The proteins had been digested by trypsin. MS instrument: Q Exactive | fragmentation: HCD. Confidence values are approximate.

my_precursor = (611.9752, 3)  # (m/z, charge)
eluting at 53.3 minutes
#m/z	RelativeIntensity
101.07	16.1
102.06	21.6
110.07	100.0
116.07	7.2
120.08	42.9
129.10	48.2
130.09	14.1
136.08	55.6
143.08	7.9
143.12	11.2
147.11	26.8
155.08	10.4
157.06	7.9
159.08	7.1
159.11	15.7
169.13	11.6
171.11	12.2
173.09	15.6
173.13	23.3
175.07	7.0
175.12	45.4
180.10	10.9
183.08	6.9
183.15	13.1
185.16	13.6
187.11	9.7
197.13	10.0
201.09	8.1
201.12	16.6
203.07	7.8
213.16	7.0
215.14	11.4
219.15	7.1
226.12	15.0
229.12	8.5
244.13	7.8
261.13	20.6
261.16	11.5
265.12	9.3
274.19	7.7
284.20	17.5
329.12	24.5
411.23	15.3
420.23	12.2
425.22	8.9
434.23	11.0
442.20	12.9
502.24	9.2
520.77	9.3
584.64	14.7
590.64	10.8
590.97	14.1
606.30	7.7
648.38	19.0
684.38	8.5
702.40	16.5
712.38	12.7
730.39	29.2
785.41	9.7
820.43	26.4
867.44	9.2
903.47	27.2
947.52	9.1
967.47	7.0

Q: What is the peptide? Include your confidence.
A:
1) EAYRPIHM(+15.99)GDNFIVR	99%

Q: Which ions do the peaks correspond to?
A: 175.12 [y1+], 274.19 [y2+], 648.38 [y5+], 820.43 [y7+], 967.47 [y8+], 201.09 [b2+], 730.39 [b6+], 867.44 [b7+], 434.23 [b7++], 903.47 [y8-CH4SO+], 183.08 [b2-H2O+], 502.24 [b4-H2O+], 712.38 [b6-H2O+], 425.22 [b7-H2O++], 102.06 [a1+], 173.09 [a2+], 702.40 [a6+], 590.64 [parent-CH4SO+++], 606.30 [parent-NH3+++], 185.16 [internal-IV-CO], 213.16 [internal-IV], 110.07 [immonium H], 120.08 [immonium F], 136.08 [immonium Y], 590.97 [parent-CH4SO+++ iso1]

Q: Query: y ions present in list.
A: y1, y2, y5, y7 and y8.

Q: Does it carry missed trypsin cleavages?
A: Count: 0.

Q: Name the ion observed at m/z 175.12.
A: The ion y1+ accounts for m/z 175.12: the last residue (R), charge 1+.

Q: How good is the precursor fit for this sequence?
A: Calculated m/z: 611.9737; error: +2.5 ppm.